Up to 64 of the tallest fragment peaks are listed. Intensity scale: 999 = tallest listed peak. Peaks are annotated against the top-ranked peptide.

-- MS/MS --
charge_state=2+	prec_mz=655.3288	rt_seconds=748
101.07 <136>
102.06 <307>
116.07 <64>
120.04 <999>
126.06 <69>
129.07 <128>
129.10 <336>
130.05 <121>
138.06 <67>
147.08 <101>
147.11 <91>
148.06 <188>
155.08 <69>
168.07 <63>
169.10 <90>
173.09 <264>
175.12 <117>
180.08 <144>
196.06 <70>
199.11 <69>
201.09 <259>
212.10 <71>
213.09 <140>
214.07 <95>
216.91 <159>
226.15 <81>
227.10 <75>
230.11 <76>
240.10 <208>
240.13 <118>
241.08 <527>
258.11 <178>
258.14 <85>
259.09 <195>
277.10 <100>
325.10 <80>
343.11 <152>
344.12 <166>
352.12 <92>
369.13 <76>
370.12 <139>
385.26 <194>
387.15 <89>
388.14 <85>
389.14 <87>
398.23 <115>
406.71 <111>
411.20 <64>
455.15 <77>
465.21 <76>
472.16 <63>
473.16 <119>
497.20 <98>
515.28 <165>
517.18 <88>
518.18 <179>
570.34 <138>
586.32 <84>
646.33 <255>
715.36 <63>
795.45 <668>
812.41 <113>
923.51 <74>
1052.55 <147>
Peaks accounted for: 101.07 (a1+) | 102.06 (immonium E) | 175.12 (y1+) | 230.11 (a2+) | 240.10 (b2-H2O+) | 241.08 (b2-NH3+) | 258.11 (b2+) | 370.12 (b3-NH3+) | 385.26 (y3+) | 387.15 (b3+) | 398.23 (y7++) | 497.20 (b4-H2O+) | 570.34 (y5+) | 646.33 (prec-H2O++) | 795.45 (y7+) | 923.51 (y8+) | 1052.55 (y9+)
Likeliest peptide: QEEQPQGQPIR
Match confidence: confident, 99%
Formula: C54H88N18O20
Monoisotopic mass: 1308.6422 Da
Intensity explained: 36%
Backbone bonds with an ion: 6 of 10
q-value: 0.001
Protein: Uncharacterized protein (HERILL_LOCUS5467, A0A7R8ULW8)
Location: 114-124
Organism: Hermetia illucens

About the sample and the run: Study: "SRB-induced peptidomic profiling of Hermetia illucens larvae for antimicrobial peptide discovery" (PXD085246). In terms of species, the sample is from Hermetia illucens. Conditions of this sample: material: whole larvae; time: fifth-instar larvae, 24 h after challenge; treatment: untreated control; extract: 8 M urea lysate, ultrafiltration filtrate (peptides). The experiment did not involve protease digestion of the sample. Which instrument and fragmentation? Q Exactive HF-X and HCD.